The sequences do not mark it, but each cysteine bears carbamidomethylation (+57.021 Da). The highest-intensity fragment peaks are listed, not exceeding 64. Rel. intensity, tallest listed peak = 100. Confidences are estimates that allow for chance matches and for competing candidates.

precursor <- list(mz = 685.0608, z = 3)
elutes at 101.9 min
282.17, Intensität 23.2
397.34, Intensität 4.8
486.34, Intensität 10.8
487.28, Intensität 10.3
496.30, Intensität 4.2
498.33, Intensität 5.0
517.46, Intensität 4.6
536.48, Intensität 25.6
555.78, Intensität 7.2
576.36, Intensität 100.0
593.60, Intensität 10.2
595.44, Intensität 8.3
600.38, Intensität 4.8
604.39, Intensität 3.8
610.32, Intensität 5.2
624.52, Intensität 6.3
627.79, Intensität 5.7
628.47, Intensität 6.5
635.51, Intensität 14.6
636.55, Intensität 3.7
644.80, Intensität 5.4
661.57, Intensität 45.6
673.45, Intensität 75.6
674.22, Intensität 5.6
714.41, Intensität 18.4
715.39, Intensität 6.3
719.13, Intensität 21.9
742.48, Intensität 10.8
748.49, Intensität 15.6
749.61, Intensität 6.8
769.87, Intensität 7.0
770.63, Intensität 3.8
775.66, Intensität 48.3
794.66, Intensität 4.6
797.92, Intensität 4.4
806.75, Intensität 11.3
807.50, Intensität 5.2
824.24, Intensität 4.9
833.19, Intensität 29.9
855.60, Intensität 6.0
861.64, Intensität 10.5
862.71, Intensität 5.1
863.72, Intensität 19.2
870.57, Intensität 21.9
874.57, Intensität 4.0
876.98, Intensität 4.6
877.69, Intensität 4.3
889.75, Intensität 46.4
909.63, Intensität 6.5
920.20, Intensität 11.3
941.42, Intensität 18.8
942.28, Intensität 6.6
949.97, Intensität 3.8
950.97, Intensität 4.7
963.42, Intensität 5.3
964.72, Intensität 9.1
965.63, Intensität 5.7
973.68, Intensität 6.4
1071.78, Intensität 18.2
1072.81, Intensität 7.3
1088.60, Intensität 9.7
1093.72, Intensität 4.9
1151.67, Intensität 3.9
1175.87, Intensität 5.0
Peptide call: QFLDLDNK[+8.0142]PILIHTLEK[+8.0142]
Probability correct: 70%
Also possible: QFLDIDNK[+8.0142]PILIHTIEK[+8.0142] (prob. 30%)
I/L variants: identical fragment masses.
Identified fragments (first sequence):
y3	397.34
b4-H2O	486.34
y4	498.33
y9²⁺	536.48
y15³⁺	593.60
y10-H2O²⁺	595.44
b5-NH3	600.38
y10²⁺	604.39
y5	635.51
y5 iso1	636.55
y11²⁺	661.57
b6-H2O	714.41
y12²⁺	719.13
y6	748.49
y6 iso1	749.61
y13²⁺	775.66
y14²⁺	833.19
y7	861.64
y7 iso1	862.71
y15²⁺	889.75
y16²⁺	963.42
y9	1071.78
y9 iso1	1072.81

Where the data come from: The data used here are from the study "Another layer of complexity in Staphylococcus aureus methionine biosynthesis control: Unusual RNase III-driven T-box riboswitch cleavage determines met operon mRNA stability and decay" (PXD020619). The biological source of the sample is Staphylococcus aureus subsp. aureus str. Newman. Proteins were subjected to digestion with trypsin. These are CID spectra. Fragment masses are of low resolution, good to about 0.5 m/z.